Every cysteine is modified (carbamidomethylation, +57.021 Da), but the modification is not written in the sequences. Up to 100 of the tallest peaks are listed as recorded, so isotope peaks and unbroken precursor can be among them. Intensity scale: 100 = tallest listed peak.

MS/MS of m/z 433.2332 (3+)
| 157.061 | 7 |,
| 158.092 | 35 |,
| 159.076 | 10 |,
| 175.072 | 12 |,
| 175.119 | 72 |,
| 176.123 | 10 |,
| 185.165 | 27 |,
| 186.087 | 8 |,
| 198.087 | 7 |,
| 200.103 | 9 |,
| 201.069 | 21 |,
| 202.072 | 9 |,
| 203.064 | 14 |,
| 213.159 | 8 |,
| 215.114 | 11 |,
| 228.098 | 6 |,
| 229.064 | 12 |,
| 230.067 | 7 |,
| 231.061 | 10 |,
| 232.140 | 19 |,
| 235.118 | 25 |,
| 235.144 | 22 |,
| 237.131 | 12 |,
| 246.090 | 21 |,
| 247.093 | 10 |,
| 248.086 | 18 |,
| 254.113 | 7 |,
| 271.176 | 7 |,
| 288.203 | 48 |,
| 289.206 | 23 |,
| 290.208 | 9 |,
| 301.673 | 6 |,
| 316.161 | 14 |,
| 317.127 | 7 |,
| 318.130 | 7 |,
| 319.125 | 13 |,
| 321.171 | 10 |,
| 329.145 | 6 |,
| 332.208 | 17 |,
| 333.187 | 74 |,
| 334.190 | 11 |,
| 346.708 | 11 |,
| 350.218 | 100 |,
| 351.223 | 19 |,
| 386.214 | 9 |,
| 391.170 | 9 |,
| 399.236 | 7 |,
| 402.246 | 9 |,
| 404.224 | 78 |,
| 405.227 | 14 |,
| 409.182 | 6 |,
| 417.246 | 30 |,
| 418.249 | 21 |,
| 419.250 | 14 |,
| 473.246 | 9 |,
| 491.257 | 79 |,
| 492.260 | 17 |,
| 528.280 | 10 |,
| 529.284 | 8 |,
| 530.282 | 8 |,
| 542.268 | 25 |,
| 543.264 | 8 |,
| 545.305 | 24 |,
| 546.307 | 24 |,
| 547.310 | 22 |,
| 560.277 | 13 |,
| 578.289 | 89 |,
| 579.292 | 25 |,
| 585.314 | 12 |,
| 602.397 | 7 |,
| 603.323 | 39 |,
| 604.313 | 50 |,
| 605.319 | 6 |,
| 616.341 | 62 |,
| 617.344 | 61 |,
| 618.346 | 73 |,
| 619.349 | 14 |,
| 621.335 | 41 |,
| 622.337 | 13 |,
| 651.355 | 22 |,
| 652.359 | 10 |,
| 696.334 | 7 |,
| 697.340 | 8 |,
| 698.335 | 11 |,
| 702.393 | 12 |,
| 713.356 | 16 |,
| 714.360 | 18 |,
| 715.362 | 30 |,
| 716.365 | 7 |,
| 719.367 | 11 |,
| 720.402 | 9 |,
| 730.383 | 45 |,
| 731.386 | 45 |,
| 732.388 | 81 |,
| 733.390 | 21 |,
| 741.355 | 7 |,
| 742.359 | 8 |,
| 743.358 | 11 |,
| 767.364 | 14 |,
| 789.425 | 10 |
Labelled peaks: 175.119 -> y1 +R, 232.140 -> y2 +G, 333.187 -> y3 +T, 404.224 -> y4 +A, 491.257 -> y5 +S, 578.289 -> y6 +S, 543.264 -> y11++, 213.159 -> b2 +LV, 350.218 -> b3 +H, 621.335 -> b6 +PSS, 720.402 -> b7 +V, 158.092 -> y1-NH3, 215.114 -> y2-NH3, 316.161 -> y3-NH3, 386.214 -> y4-H2O, 473.246 -> y5-H2O, 560.277 -> y6-H2O, 332.208 -> b3-H2O, 603.323 -> b6-H2O, 702.393 -> b7-H2O, 789.425 -> b8-H2O, 185.165 -> a2, 157.061 -> internal SS-H2O, 159.076 -> internal SA, 175.072 -> internal SS, 235.118 -> internal HP, 409.182 -> internal HPSS, 176.123 -> y1 isotope, 334.190 -> y3 isotope, 351.223 -> b3 isotope, 405.227 -> y4 isotope, 492.260 -> y5 isotope, 579.292 -> y6 isotope, 622.337 -> b6 isotope
Proposed sequence: LVHPSSVSSATGR
Probability: 99%
Mods: none | Chemical formula: C54H92N18O19 | Calculated monoisotopic mass: 1296.6786 Da | Bonds covered: 9 of 12 | Protein: Trk system potassium uptake protein TrkH (trkH-2, Q5LRP3) | Taxon: Ruegeria pomeroyi | Precursor neutral mass: 1296.678 Da | Stretches of unproven order: L1-V2, P4-S6

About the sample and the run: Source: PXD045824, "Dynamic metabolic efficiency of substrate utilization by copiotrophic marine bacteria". Organisms in this study: Alteromonas macleodii and Ruegeria pomeroyi DSS-3. Sample conditions: strain: DSS-3; material: cells; medium: acetate. Digestion was done with trypsin. Analysis was carried out on Orbitrap Fusion.